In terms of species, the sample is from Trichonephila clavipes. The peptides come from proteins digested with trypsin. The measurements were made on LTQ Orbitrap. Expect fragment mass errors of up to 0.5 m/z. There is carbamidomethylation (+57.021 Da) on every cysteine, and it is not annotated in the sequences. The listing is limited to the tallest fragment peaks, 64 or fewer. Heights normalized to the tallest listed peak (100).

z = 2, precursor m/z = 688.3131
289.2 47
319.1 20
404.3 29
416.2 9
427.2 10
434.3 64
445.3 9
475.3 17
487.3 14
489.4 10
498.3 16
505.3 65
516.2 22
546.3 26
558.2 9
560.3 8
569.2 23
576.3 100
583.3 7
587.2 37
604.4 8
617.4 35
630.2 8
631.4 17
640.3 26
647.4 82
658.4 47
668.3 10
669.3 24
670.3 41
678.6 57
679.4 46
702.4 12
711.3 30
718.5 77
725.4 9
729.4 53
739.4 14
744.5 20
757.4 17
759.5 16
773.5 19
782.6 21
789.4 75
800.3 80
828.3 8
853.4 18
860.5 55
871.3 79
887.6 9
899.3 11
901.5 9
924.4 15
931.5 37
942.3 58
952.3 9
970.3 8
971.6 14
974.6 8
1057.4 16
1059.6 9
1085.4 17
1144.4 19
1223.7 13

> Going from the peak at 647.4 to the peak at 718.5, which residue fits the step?
The spacing of 71.1 matches alanine (A), whose residue mass is 71.0.

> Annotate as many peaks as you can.
289.2 → a4
319.1 → y3
416.2 → y4-H2O
427.2 → b6-H2O
434.3 → y4
445.3 → b6
487.3 → y5-H2O
498.3 → b7-H2O
505.3 → y5
516.2 → b7
569.2 → b8-H2O
576.3 → y6
587.2 → b8
631.4 → y15++
640.3 → b9-H2O
647.4 → y7
658.4 → b9
711.3 → b10-H2O
718.5 → y8
729.4 → b10
789.4 → y9
800.3 → b11
853.4 → b12-H2O
860.5 → y10
871.3 → b12
924.4 → b13-H2O
931.5 → y11
942.3 → b13
1057.4 → b14
1059.6 → y13
1144.4 → b15

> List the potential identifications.
GGDSGAAAAAAAADSGR - secure, 99%

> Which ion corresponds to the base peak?
Ion: y6. m/z: 576.3. Corresponds to the last 6 residues (AADSGR), charge 1+.

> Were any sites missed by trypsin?
Zero.

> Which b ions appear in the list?
b6, b7, b8, b9, b10, b11, b12, b13, b14 and b15.